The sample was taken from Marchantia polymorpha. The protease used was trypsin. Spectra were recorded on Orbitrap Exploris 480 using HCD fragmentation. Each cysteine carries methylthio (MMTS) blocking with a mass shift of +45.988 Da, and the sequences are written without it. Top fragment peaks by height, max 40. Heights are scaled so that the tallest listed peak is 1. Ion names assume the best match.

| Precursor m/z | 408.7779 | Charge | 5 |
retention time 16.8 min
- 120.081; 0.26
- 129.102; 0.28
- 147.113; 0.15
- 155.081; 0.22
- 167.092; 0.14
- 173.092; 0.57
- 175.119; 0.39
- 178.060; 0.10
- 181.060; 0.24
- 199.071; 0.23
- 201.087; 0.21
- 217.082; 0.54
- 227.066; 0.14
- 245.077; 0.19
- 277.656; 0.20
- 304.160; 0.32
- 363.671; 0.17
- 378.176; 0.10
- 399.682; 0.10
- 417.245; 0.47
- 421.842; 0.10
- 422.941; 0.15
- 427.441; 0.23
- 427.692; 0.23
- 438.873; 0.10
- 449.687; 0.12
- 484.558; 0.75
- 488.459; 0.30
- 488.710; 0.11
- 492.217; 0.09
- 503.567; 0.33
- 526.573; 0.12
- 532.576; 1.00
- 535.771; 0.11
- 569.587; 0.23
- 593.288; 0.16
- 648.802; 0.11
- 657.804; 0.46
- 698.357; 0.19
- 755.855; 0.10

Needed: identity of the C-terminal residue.
Arginine (R).

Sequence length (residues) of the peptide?
A total of 18 residues.

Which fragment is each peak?
  173.092 a2
  175.119 y1
  199.071 int ES-H2O
  201.087 b2
  217.082 int ES
  227.066 int ED-H2O
  245.077 int ED
  277.656 y4^2
  304.160 y2
  417.245 y3
  438.873 y11^3
  484.558 y12^3
  503.567 y13^3
  532.576 y14^3
  535.771 y9^2
  593.288 y10^2
  648.802 y11-H2O^2
  657.804 y11^2
  698.357 y6

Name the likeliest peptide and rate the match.
AEDESGHEDRTDSGHIER 99%

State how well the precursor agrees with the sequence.
The calculated m/z comes out at 408.7788, for an error of -2.2 ppm.

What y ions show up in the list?
y1, y2, y3, y4, y6, y9, y10, y11, y12, y13 and y14.

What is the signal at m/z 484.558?
m/z 484.558 is assigned as y12^3, that is, the last 12 residues (HEDRTDSGHIER), charge 3+.